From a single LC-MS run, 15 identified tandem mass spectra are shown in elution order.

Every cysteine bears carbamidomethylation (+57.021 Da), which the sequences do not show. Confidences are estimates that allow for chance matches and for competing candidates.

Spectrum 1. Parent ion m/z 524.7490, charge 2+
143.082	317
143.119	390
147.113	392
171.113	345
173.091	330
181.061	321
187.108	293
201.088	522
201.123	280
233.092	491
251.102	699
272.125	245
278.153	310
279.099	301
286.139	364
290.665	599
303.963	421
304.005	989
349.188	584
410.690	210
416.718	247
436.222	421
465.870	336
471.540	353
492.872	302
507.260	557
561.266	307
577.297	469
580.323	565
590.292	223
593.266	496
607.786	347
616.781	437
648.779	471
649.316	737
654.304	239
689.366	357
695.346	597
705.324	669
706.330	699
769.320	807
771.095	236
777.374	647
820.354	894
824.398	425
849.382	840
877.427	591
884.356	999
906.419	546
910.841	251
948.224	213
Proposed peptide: AAEAEDLSSR
P(correct): 90%
Close rivals: none in contention
Mods: none
Theoretical neutral mass: 1047.4833 Da
Explained intensity: 15%
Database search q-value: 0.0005
Observed mass: 1047.483 Da
Ions assigned: {"143.082": "b2", "272.125": "b3", "349.188": "y3", "577.297": "y5", "706.330": "y6", "777.374": "y7", "906.419": "y8"}

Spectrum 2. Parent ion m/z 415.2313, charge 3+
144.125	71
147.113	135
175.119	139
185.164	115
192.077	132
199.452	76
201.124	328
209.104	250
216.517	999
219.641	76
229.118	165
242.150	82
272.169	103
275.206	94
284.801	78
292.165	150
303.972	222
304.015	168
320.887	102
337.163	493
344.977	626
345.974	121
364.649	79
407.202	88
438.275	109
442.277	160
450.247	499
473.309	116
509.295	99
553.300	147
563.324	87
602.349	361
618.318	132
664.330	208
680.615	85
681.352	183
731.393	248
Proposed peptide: AHQIIQDYKK
P(correct): 99%
Close rivals: none in contention
Mods: none
Theoretical neutral mass: 1242.6721 Da
Explained intensity: 32%
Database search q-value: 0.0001
Observed mass: 1242.672 Da
Ions assigned: {"147.113": "y1", "209.104": "b2", "219.641": "y3^2+", "275.206": "y2", "337.163": "b3", "438.275": "y3", "450.247": "b4", "509.295": "y8-H2O^2+", "553.300": "y4", "563.324": "b5", "664.330": "y5-NH3", "681.352": "y5"}

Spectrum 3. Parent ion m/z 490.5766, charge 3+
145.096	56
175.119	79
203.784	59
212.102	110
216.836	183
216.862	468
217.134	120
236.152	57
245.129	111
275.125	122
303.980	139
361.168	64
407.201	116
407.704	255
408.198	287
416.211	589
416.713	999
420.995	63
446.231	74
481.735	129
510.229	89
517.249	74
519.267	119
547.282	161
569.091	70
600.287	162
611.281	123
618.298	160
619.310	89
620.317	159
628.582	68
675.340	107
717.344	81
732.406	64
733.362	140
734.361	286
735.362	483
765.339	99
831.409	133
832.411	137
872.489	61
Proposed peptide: HHLETLQTSTM(+15.99)R
P(correct): 90%
Close rivals: none in contention
Mods: oxidation on M11
Theoretical neutral mass: 1468.7093 Da
Explained intensity: 25%
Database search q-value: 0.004
Observed mass: 1468.708 Da
Ions assigned: {"175.119": "y1", "212.102": "y3^2+", "275.125": "b2", "361.168": "y6-H2O^2+", "510.229": "y4", "517.249": "b4", "547.282": "y5-CH4SO", "600.287": "b5-H2O", "611.281": "y5", "618.298": "b5", "675.340": "y6-CH4SO", "735.362": "prec^2+"}

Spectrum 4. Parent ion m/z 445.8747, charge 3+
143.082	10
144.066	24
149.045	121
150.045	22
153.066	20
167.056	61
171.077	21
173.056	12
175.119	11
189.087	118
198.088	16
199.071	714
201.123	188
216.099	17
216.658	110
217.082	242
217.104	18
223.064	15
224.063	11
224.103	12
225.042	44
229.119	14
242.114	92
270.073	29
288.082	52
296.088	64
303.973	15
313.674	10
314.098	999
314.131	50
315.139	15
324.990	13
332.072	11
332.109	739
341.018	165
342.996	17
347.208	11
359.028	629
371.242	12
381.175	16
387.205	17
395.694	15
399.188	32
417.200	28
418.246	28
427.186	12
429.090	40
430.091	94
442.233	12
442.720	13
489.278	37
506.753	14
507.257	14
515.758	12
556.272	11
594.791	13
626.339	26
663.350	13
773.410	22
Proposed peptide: M(+15.99)SAEQFHAAATR
P(correct): 90%
Close rivals: none in contention
Mods: oxidation on M1
Theoretical neutral mass: 1334.6037 Da
Explained intensity: 7%
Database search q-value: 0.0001
Observed mass: 1334.602 Da
Ions assigned: {"171.077": "b2-CH4SO", "175.119": "y1", "242.114": "b3-CH4SO", "313.674": "y6^2+", "347.208": "y3", "387.205": "y7^2+", "418.246": "y4", "442.233": "y8-H2O^2+", "442.720": "y8-NH3^2+", "489.278": "y5", "506.753": "y9-H2O^2+", "507.257": "y9-H2O^2+ isotope", "515.758": "y9^2+", "594.791": "y11^2+", "626.339": "y6", "773.410": "y7"}

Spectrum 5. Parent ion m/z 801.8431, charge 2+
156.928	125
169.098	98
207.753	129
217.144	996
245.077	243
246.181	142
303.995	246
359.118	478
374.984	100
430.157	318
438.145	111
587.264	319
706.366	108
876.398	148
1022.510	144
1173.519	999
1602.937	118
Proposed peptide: DENAPEAEEGAEDVK
P(correct): 90%
Close rivals: none in contention
Mods: none
Theoretical neutral mass: 1601.6693 Da
Explained intensity: 57%
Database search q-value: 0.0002
Observed mass: 1601.672 Da
Ions assigned: {"169.098": "internal-AP", "245.077": "b2", "246.181": "y2", "359.118": "b3", "430.157": "b4", "587.264": "y11^2+", "876.398": "y8", "1173.519": "y11"}

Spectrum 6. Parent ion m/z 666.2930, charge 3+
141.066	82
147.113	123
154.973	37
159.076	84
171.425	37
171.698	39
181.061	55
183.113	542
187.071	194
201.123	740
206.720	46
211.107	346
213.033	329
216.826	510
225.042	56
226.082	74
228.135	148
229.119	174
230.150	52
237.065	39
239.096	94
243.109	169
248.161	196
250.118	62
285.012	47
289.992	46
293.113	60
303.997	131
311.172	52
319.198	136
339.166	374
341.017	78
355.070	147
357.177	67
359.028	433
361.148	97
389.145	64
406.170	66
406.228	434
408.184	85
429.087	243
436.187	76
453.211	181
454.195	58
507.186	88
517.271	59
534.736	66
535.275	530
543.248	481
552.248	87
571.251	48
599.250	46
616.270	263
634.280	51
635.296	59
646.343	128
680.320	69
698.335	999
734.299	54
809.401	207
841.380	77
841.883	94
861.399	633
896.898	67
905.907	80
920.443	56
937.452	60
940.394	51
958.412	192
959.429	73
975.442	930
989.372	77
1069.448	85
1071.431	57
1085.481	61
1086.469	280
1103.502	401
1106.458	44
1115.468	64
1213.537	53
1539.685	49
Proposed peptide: ADEDGDKEEAQYEELQK
P(correct): 90%
Close rivals: none in contention
Mods: none
Theoretical neutral mass: 1995.8545 Da
Explained intensity: 9%
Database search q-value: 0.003
Observed mass: 1995.857 Da
Ions assigned: {"147.113": "y1", "159.076": "a2", "187.071": "b2", "646.343": "y5", "809.401": "y6", "841.380": "y14^2+", "841.883": "y14^2+ isotope", "896.898": "y15-H2O^2+", "905.907": "y15^2+", "920.443": "y7-NH3", "937.452": "y7", "989.372": "b9"}
Likely co-fragmented peptide: EVQNYYESATK (2+), giving b2 229.119, y2 248.161, y3 319.198, b3 357.177, y4 406.228, y5 535.275, b5 634.280, y6 698.335, y7 861.399, y8 975.442, y9 1103.502

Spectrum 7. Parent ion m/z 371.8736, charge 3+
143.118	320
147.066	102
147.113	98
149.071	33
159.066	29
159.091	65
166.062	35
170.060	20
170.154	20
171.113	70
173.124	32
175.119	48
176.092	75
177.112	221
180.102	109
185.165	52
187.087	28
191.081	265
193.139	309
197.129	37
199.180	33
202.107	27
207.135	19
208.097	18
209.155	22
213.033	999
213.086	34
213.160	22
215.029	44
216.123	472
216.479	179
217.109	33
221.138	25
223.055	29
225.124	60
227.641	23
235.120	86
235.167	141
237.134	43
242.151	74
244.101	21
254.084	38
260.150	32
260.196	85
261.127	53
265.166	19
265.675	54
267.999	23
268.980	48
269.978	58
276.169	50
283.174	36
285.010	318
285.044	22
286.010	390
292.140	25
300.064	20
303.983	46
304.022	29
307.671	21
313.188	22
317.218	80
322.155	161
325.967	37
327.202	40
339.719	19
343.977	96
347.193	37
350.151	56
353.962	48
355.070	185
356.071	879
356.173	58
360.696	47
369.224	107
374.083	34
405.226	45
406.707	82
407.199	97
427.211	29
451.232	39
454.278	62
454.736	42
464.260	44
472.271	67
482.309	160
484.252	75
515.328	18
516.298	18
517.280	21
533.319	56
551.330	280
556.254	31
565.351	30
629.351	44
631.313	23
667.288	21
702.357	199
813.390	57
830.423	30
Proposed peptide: AVLQAFHAEK
P(correct): 90%
Close rivals: none in contention
Mods: none
Theoretical neutral mass: 1112.5978 Da
Explained intensity: 12%
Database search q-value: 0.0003
Observed mass: 1112.599 Da
Ions assigned: {"143.118": "a2", "147.113": "y1", "171.113": "b2", "347.193": "y3", "406.707": "y7-H2O^2+", "407.199": "y7-NH3^2+", "484.252": "y4", "702.357": "y6", "813.390": "y7-NH3", "830.423": "y7"}

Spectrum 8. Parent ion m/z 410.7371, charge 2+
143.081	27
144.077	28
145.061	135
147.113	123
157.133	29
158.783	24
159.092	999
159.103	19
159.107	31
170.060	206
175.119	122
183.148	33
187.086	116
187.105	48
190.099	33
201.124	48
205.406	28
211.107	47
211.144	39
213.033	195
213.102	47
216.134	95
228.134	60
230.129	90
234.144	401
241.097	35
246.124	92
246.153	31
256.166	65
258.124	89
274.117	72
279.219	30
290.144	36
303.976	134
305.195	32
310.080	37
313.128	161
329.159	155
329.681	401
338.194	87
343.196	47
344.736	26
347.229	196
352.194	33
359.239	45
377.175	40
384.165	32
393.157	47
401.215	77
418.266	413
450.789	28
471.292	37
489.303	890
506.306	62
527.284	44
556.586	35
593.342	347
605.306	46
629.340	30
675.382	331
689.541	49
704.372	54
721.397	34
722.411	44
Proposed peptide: VQSFLAR
P(correct): 90%
Close rivals: none in contention
Mods: none
Theoretical neutral mass: 819.4603 Da
Explained intensity: 11%
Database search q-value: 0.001
Observed mass: 819.460 Da
Ions assigned: {"175.119": "y1", "211.107": "b2-NH3", "228.134": "b2", "246.153": "y2", "352.194": "y6-H2O^2+", "359.239": "y3", "506.306": "y4", "593.342": "y5", "704.372": "y6-NH3", "721.397": "y6"}

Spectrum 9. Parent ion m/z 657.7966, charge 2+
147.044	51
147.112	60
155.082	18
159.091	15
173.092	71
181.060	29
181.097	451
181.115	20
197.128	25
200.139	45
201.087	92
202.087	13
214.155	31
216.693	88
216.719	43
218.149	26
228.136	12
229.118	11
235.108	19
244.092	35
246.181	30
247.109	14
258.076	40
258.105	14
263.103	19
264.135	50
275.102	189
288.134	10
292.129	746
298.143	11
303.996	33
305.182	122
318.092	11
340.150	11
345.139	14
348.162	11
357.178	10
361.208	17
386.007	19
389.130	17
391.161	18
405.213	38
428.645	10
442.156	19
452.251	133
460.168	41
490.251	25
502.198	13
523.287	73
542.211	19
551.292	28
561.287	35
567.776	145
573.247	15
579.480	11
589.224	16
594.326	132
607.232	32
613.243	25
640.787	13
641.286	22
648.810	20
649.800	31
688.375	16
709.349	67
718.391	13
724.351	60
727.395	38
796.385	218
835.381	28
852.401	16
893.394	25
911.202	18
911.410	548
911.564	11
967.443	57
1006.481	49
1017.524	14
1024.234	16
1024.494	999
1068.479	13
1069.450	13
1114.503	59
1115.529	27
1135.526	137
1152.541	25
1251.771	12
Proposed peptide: AEFDQYAEDVK
P(correct): 90%
Close rivals: none in contention
Mods: none
Theoretical neutral mass: 1313.5776 Da
Explained intensity: 9%
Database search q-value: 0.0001
Observed mass: 1313.579 Da
Ions assigned: {"147.112": "y1", "173.092": "a2", "201.087": "b2", "246.181": "y2", "361.208": "y3", "490.251": "y4", "561.287": "y5", "724.351": "y6", "835.381": "y7-NH3", "852.401": "y7", "967.443": "y8", "1114.503": "y9"}
Likely co-fragmented peptide: YQIDSDAAFSAK (2+), giving y2 218.149, b2 292.129, y3 305.182, b3 405.213, y4 452.251, y5 523.287, y6 594.326, y7 709.349, y8 796.385, y9 911.410, y10 1024.494

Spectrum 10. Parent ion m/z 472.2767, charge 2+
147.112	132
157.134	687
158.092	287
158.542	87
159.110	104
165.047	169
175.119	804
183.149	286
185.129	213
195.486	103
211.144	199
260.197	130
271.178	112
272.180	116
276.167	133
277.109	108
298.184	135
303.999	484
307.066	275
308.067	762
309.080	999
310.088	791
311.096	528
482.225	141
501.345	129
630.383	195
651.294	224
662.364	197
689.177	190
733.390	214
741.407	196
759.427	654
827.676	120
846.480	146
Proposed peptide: ALEELQLK
P(correct): 98%
Close rivals: none in contention
Mods: none
Theoretical neutral mass: 942.5386 Da
Explained intensity: 21%
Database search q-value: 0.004
Observed mass: 942.539 Da
Ions assigned: {"147.112": "y1", "157.134": "a2", "185.129": "b2", "260.197": "y2", "501.345": "y4", "630.383": "y5", "759.427": "y6"}

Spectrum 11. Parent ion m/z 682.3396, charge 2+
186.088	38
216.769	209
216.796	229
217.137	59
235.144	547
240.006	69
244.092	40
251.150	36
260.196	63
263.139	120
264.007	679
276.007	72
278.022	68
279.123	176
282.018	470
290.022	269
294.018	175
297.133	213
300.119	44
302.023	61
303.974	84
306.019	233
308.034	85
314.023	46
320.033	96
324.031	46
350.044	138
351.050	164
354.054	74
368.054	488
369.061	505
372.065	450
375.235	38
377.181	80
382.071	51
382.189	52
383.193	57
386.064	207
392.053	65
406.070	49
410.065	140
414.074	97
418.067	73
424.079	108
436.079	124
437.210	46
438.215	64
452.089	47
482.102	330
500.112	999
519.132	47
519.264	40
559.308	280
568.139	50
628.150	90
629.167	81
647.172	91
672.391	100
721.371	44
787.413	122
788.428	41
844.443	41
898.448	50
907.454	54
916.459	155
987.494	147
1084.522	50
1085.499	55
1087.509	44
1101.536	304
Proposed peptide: YVNAEDLPSDLK
P(correct): 99%
Close rivals: none in contention
Mods: none
Theoretical neutral mass: 1362.6667 Da
Explained intensity: 19%
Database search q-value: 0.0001
Observed mass: 1362.665 Da
Ions assigned: {"235.144": "a2", "260.196": "y2", "263.139": "b2", "377.181": "b3", "559.308": "y5", "672.391": "y6", "787.413": "y7", "898.448": "y8-H2O", "916.459": "y8", "987.494": "y9", "1084.522": "y10-NH3", "1101.536": "y10"}

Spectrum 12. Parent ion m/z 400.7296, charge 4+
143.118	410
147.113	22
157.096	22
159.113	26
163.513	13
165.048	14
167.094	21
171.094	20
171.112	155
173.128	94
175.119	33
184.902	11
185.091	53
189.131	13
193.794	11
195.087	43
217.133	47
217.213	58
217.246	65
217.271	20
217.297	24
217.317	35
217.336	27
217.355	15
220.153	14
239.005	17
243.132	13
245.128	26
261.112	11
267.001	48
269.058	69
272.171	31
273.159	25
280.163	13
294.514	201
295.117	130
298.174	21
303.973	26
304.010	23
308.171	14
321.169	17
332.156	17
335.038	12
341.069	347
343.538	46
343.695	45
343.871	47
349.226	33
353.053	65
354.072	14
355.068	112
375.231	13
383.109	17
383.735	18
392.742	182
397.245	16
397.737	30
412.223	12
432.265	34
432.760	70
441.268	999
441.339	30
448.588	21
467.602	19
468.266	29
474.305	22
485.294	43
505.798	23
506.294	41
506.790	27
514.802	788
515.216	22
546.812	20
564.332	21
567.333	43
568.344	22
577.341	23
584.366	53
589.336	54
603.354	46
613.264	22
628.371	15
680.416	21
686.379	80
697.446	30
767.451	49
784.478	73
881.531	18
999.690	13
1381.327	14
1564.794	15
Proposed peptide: SIGHLGVLHPDVISR
P(correct): 90%
Close rivals: none in contention
Mods: none
Theoretical neutral mass: 1598.8893 Da
Explained intensity: 8%
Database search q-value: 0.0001
Observed mass: 1598.889 Da
Ions assigned: {"173.128": "a2", "175.119": "y1", "245.128": "y2-NH3", "343.695": "y6^2+", "375.231": "y3", "412.223": "y7^2+", "474.305": "y4", "506.294": "b10^2+", "546.812": "y10^2+", "589.336": "y5", "603.354": "y11^2+", "686.379": "y6"}

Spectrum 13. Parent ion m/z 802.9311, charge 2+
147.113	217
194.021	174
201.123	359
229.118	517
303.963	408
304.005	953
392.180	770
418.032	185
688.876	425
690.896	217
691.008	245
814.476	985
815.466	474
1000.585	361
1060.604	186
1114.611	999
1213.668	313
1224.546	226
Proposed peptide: DLYVDGKPNTELLK
P(correct): 90%
Close rivals: none in contention
Mods: none
Theoretical neutral mass: 1603.8457 Da
Explained intensity: 57%
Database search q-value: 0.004
Observed mass: 1603.848 Da
Ions assigned: {"147.113": "y1", "201.123": "a2", "229.118": "b2", "392.180": "b3", "688.876": "y12^2+", "814.476": "y7", "1114.611": "y10", "1213.668": "y11"}

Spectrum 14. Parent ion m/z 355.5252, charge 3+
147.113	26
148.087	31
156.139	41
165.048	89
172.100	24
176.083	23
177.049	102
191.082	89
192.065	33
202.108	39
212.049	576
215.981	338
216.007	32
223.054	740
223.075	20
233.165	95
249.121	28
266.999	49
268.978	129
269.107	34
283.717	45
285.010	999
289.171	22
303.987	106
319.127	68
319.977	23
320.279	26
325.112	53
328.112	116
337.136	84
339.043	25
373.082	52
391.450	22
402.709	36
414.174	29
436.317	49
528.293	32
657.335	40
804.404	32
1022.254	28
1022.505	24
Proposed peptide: FIFEHMIK
P(correct): 90%
Close rivals: none in contention
Mods: none
Theoretical neutral mass: 1063.5525 Da
Explained intensity: 6%
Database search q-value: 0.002
Observed mass: 1063.554 Da
Ions assigned: {"147.113": "y1", "233.165": "a2", "402.709": "y6^2+", "528.293": "y4", "657.335": "y5", "804.404": "y6"}

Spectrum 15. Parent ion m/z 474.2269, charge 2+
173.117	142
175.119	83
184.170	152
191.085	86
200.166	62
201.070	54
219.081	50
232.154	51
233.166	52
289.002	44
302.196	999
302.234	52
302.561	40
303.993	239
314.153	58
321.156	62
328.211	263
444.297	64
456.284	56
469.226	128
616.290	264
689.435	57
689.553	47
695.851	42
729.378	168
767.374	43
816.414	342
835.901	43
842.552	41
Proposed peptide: MSLFMYR
P(correct): 99%
Close rivals: none in contention
Mods: none
Theoretical neutral mass: 946.4405 Da
Explained intensity: 34%
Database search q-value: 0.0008
Observed mass: 946.439 Da
Ions assigned: {"175.119": "y1", "191.085": "a2", "201.070": "b2-H2O", "219.081": "b2", "314.153": "b3-H2O", "321.156": "y2-NH3", "469.226": "y3", "616.290": "y4", "729.378": "y5", "816.414": "y6"}

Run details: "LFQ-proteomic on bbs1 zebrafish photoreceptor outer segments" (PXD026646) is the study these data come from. organism=Danio rerio. Study of the role of Bbs1/BBSome in zebrafish photoreceptor outer segment protein composition. Outer segments were mechanically isolated and sucrose-gradient enriched from adult (5 month) zygotic bbs1 mutants and wild-type sibling controls (4 pooled samples each) and analysed by label-free quantitative proteomics. Sample details: material: photoreceptor outer segments (retina); genotype: bbs1 knockout; time: adult, 5 months; extract: sucrose gradient enriched outer segments. Peptides were produced with trypsin as the protease. Instrument and fragmentation method: Q Exactive HF, HCD.